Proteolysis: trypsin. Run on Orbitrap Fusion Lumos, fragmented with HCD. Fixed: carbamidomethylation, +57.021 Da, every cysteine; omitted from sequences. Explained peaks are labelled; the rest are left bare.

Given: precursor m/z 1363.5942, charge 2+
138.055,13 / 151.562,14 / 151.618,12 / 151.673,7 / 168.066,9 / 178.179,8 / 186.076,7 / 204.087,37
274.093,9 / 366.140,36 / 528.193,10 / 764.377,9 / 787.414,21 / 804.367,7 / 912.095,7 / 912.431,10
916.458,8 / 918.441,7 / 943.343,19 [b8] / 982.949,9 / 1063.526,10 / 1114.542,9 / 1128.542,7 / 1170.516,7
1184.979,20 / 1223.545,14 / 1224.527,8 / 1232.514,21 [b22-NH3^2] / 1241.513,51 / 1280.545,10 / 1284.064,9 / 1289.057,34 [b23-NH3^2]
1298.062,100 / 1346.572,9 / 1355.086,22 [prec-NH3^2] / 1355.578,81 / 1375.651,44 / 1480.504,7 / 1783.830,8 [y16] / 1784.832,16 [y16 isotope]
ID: GTNDYYNDPNGNHLTESQMTDLIN
Probability correct: 60%
Other candidates: none in contention
Observed mass: 2725.174 Da